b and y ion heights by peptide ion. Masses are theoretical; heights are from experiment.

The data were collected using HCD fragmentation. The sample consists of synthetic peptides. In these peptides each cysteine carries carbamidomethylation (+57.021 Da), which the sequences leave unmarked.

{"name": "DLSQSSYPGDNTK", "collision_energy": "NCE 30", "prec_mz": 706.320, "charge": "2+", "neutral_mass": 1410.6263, "peakList": {"631.305": [100, "y6+"],"968.432": [48, "y9+"],"229.118": [26, "b2+"],"881.400": [23, "y8+"],"794.368": [21, "y7+"],"1183.523": [10, "y11+"],"316.150": [9, "b3+"],"147.113": [7, "y1+"],"362.203": [7, "y3+"],"1096.491": [7, "y10+"],"531.241": [6, "b5+"],"534.252": [4, "y5+"],"648.807": [4, "y12++"],"444.209": [3, "b4+"],"477.230": [2, "y4+"]}}

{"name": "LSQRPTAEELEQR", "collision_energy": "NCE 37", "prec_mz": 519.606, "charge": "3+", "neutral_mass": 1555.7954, "peakList": {"722.363": [100, "y12++"],"303.178": [36, "y2+"],"678.847": [28, "y11++"],"545.304": [24, "y4+"],"674.347": [20, "y5+"],"1072.527": [19, "y9+"],"432.220": [18, "y3+"],"175.119": [16, "y1+"],"803.389": [9, "y6+"],"1012.506": [9, "b9+"],"883.463": [8, "b8+"],"201.123": [7, "b2+"],"614.818": [7, "y10++"],"754.421": [6, "b7+"],"485.283": [5, "b4+"],"683.383": [5, "b6+"],"874.427": [5, "y7+"],"442.235": [2, "b8++"],"536.767": [2, "y9++"],"975.474": [2, "y8+"]}}

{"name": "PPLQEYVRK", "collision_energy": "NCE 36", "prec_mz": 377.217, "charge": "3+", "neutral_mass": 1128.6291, "peakList": {"822.447": [100, "y6+"],"694.388": [97, "y5+"],"402.282": [90, "y3+"],"436.255": [81, "b4+"],"565.346": [73, "y4+"],"935.531": [58, "y7+"],"308.197": [53, "b3+"],"303.214": [38, "y2+"],"147.113": [16, "y1+"],"195.113": [15, "b2+"],"283.176": [10, "y4++"],"201.645": [3, "y3++"],"516.795": [2, "y8++"],"728.361": [1, "b6+"]}}

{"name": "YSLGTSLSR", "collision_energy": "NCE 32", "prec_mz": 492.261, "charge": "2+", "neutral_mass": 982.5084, "peakList": {"620.336": [100, "y6+"],"733.420": [68, "y7+"],"820.452": [43, "y8+"],"251.103": [29, "b2+"],"563.315": [20, "y5+"],"462.267": [17, "y4+"],"175.119": [6, "y1+"],"375.235": [5, "y3+"],"262.151": [4, "y2+"]}}

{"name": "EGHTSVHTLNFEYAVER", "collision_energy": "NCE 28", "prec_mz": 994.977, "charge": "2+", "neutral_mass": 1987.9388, "peakList": {"1378.675": [100, "y11+"],"1241.616": [58, "y10+"],"901.945": [50, "y15++"],"611.278": [47, "b6+"],"748.337": [40, "b7+"],"1027.484": [32, "y8+"],"930.455": [30, "y16++"],"1140.568": [30, "y9+"],"425.178": [29, "b4+"],"324.130": [25, "b3+"],"962.469": [23, "b9+"],"1564.775": [22, "y13+"],"637.330": [21, "y5+"],"833.415": [21, "y14++"],"512.210": [20, "b5+"],"175.119": [18, "y1+"],"849.385": [16, "b8+"],"1477.743": [15, "y12+"],"1352.623": [12, "b12+"],"913.441": [11, "y7+"],"766.373": [10, "y6+"],"1076.512": [10, "b10+"],"1665.823": [10, "y14+"],"474.267": [9, "y4+"],"782.891": [8, "y13++"],"1223.580": [8, "b11+"],"304.162": [7, "y2+"],"403.230": [4, "y3+"],"612.294": [4, "b11++"],"689.841": [3, "y11++"]}}

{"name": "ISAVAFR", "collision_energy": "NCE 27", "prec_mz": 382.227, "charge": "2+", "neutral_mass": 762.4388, "peakList": {"650.362": [100, "y6+"],"563.330": [60, "y5+"],"393.224": [18, "y3+"],"492.293": [18, "y4+"],"201.123": [13, "b2+"],"175.119": [6, "y1+"],"322.187": [3, "y2+"],"272.160": [2, "b3+"]}}

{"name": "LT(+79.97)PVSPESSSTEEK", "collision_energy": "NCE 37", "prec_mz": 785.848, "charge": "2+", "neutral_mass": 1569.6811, "peakList": {"993.437": [100, "y9+"],"1080.469": [77, "y10+"],"767.342": [32, "y7+"],"680.310": [19, "y6+"],"1179.538": [16, "y11+"],"896.384": [15, "y8+"],"497.222": [14, "y9++"],"593.278": [13, "y5+"],"1276.590": [13, "y12+"],"147.113": [11, "y1+"],"276.155": [11, "y2+"],"506.246": [11, "y4+"],"295.105": [9, "b2+"],"540.738": [6, "y10++"],"405.198": [5, "y3+"],"638.799": [4, "y12++"]}}

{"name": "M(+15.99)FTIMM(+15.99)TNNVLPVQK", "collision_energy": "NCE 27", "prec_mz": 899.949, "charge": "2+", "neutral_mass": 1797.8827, "peakList": {"471.293": [100, "y4+"],"1290.654": [25, "y11+"],"295.111": [23, "b2+"],"584.377": [19, "y5+"],"396.159": [15, "b3+"],"1012.579": [12, "y9+"],"1159.614": [12, "y10+"],"1215.521": [10, "b10+"],"1403.739": [10, "y12+"],"275.171": [9, "y2+"],"1328.605": [9, "b11+"],"911.531": [7, "y8+"],"509.243": [5, "b4+"],"640.283": [4, "b5+"],"1504.786": [4, "y13+"],"147.113": [3, "y1+"],"683.445": [3, "y6+"],"645.831": [2, "y11++"],"797.488": [2, "y7+"],"374.240": [1, "y3+"],"752.897": [1, "y13++"],"787.319": [1, "b6+"]}}

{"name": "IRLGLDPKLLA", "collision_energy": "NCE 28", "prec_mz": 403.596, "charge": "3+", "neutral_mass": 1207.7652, "peakList": {"668.409": [100, "b6+"],"440.298": [67, "b4+"],"541.371": [67, "y5+"],"553.382": [46, "b5+"],"503.824": [33, "b9++"],"271.189": [32, "y5++"],"270.192": [16, "b2+"],"560.366": [12, "b10++"],"334.708": [10, "b6++"],"444.318": [9, "y4+"],"893.557": [9, "b8+"],"203.139": [6, "y2+"],"765.462": [5, "b7+"],"220.653": [4, "b4++"],"656.398": [4, "y6+"],"316.223": [3, "y3+"],"447.282": [3, "b8++"],"1006.641": [3, "b9+"]}}

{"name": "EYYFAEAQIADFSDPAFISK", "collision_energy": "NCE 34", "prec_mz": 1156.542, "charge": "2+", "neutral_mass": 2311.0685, "peakList": {"662.387": [100, "y6+"],"293.113": [47, "b2+"],"234.145": [26, "y2+"],"456.177": [20, "b3+"],"347.229": [19, "y3+"],"494.297": [15, "y4+"],"1197.579": [15, "y11+"],"1126.542": [9, "y10+"],"777.414": [7, "y7+"],"1011.515": [7, "y9+"],"1310.663": [7, "y12+"],"147.113": [6, "y1+"],"674.282": [6, "b5+"],"864.446": [6, "y8+"],"874.362": [6, "b7+"],"803.325": [5, "b6+"],"565.334": [4, "y5+"],"603.245": [4, "b4+"],"1509.758": [4, "y14+"],"1002.420": [3, "b8+"],"1438.721": [1, "y13+"]}}

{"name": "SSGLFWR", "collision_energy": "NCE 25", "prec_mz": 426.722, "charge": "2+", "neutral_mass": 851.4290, "peakList": {"678.372": [100, "y5+"],"508.267": [66, "y3+"],"175.071": [29, "b2+"],"361.198": [16, "y2+"],"621.351": [15, "y4+"],"232.093": [13, "b3+"],"765.404": [13, "y6+"],"175.119": [7, "y1+"],"345.177": [4, "b4+"],"311.179": [3, "y4++"],"383.206": [3, "y6++"]}}

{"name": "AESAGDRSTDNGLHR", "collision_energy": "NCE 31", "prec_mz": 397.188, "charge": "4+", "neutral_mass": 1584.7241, "peakList": {"614.295": [100, "y11++"],"649.813": [34, "y12++"],"175.119": [30, "y1+"],"312.178": [27, "y2+"],"482.283": [25, "y4+"],"596.326": [25, "y5+"],"201.087": [20, "b2+"],"528.271": [12, "y9++"],"711.353": [11, "y6+"],"241.645": [10, "y4++"],"693.329": [9, "y13++"],"433.545": [8, "y12+++"],"585.784": [8, "y10++"],"425.262": [7, "y3+"],"409.866": [6, "y11+++"],"156.593": [4, "y2++"],"298.667": [4, "y5++"],"213.135": [3, "y3++"],"288.119": [3, "b3+"],"356.180": [3, "y6++"],"462.555": [3, "y13+++"],"899.433": [3, "y8+"]}}

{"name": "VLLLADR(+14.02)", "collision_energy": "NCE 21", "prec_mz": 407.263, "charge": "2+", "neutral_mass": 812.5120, "peakList": {"601.367": [100, "y5+"],"213.160": [53, "b2+"],"488.283": [39, "y4+"],"375.199": [24, "y3+"],"326.244": [13, "b3+"],"301.187": [10, "y5++"],"714.451": [9, "y6+"],"357.729": [4, "y6++"],"189.135": [3, "y1+"],"304.162": [2, "y2+"],"439.328": [1, "b4+"]}}